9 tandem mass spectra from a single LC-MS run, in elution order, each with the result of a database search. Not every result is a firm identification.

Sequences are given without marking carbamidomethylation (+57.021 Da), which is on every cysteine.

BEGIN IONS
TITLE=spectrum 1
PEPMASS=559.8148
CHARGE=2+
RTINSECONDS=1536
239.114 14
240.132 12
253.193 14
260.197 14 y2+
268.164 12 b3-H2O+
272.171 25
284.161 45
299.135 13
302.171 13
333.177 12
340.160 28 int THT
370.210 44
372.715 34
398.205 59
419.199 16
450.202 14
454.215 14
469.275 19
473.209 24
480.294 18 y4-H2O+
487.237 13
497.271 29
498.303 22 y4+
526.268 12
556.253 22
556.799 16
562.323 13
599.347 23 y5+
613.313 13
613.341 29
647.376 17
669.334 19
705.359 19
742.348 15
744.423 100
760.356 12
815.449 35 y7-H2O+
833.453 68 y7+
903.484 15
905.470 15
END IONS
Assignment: VSVSFTHTIK (80%); none of these (20%)

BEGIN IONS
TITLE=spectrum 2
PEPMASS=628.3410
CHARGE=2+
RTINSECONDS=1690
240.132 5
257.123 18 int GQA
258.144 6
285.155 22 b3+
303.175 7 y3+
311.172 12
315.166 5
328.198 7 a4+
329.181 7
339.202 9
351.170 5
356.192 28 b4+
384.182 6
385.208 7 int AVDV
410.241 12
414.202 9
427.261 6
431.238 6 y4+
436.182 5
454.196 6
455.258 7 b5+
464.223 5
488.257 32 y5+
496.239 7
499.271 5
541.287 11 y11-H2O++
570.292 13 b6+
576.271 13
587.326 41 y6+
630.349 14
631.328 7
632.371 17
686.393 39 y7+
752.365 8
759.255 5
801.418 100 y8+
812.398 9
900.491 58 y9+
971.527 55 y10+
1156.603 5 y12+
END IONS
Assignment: VGQAVDVVGQAGR (90%)
PTMs: none

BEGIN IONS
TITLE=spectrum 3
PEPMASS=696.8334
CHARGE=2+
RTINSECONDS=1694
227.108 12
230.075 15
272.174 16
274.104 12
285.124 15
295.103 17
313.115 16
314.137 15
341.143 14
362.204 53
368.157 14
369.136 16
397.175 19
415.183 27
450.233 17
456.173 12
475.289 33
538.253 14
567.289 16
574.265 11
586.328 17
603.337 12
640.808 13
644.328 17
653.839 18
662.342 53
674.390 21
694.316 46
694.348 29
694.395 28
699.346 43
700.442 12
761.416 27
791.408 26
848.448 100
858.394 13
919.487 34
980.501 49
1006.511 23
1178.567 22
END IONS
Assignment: unknown

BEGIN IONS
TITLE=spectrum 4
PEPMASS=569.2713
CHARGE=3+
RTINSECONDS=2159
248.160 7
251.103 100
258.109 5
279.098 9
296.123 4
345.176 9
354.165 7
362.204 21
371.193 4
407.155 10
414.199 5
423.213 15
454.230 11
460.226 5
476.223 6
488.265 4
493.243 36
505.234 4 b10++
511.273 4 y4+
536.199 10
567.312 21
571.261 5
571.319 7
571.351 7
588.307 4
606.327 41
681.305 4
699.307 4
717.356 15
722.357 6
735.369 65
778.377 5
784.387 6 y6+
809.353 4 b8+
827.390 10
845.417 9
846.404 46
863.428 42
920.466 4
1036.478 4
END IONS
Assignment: GDHGIEEALSWQAHR (40%); none of these (60%)

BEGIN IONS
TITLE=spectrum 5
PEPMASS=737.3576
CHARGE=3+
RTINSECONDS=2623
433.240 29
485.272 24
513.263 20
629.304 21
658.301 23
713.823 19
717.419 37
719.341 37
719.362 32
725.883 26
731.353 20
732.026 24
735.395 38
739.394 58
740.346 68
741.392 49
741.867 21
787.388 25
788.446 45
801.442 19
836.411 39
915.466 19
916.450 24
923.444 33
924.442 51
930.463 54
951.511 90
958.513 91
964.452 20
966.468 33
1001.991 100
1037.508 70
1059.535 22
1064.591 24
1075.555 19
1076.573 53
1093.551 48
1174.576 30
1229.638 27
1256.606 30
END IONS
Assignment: not identified

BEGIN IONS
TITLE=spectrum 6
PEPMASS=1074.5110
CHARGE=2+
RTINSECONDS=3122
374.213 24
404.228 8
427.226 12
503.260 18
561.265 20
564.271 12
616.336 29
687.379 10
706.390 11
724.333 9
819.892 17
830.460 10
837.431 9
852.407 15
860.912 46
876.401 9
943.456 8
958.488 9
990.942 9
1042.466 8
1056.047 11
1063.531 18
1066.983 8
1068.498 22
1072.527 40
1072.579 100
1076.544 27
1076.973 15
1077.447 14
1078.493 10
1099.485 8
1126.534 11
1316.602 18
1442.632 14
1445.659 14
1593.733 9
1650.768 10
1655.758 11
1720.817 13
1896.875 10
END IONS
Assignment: unknown

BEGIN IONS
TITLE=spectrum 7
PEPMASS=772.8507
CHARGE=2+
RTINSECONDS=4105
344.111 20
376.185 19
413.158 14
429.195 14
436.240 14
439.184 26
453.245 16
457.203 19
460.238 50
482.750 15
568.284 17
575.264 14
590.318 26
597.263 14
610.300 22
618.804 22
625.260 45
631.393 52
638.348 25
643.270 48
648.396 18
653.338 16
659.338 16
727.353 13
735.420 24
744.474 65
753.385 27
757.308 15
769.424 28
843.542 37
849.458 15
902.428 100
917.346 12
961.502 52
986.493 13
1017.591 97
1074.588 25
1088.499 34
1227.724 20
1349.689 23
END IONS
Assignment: unknown

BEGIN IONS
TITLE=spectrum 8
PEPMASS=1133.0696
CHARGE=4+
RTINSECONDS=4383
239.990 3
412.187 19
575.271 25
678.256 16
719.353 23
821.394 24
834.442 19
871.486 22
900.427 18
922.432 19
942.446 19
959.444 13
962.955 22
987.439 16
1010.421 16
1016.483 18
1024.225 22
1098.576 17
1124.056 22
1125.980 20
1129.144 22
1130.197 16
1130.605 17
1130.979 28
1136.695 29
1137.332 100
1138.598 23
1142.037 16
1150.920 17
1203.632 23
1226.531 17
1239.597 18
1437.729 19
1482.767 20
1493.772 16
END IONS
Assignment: not identified

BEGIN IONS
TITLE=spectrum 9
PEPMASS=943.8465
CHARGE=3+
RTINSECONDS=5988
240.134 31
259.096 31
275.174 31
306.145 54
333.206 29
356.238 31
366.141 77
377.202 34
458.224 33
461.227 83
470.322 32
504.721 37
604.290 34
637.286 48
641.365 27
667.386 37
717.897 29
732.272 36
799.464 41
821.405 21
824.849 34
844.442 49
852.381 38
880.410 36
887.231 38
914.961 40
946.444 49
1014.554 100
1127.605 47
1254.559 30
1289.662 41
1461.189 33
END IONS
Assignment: no confident match

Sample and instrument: This sample is of Arabidopsis thaliana origin. The digesting enzyme was trypsin. The mass spectrometer was maXis.